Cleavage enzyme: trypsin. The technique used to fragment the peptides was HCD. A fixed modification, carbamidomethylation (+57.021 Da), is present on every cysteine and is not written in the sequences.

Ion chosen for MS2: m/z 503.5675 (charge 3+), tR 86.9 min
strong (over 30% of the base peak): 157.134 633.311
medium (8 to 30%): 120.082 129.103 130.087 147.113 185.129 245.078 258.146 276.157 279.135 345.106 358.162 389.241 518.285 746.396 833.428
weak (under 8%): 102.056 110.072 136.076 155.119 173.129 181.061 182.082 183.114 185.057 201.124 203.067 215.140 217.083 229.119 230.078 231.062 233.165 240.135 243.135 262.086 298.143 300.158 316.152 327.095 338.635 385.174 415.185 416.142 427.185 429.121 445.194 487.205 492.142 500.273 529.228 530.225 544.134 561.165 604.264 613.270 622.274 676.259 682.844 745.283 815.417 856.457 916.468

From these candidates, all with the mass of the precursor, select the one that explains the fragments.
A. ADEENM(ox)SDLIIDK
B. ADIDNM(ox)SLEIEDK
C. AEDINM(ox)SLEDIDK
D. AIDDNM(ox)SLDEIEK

Option D, AIDDNM(ox)SLDEIEK.

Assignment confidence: confident, 99%
Fragment assignments:
m/z 147.113: y1
m/z 276.157: y2
m/z 389.241: y3
m/z 518.285: y4
m/z 633.311: y5
m/z 746.396: y6
m/z 833.428: y7
m/z 185.129: b2
m/z 300.158: b3
m/z 415.185: b4
m/z 529.228: b5
m/z 676.259: b6
m/z 129.103: y1-H2O
m/z 130.087: y1-NH3
m/z 258.146: y2-H2O
m/z 500.273: y4-H2O
m/z 815.417: y7-H2O
m/z 916.468: y8-CH4SO
m/z 745.283: b7-H2O
m/z 157.134: a2
m/z 173.129: int. SL-CO
m/z 183.114: int. SL-H2O
m/z 201.124: int. SL
m/z 203.067: int. DD-CO
m/z 215.140: int. EI-CO
m/z 217.083: int. DE-CO
m/z 229.119: int. ID
m/z 230.078: int. DN
m/z 231.062: int. DD
m/z 243.135: int. EI
m/z 245.078: int. DE
m/z 262.086: int. NM(ox)
m/z 298.143: int. SLD-H2O
m/z 316.152: int. SLD
m/z 345.106: int. DDN
m/z 358.162: int. LDE
m/z 445.194: int. SLDE
m/z 487.205: int. DEIE
m/z 492.142: int. DDNM(ox)
m/z 102.056: E immonium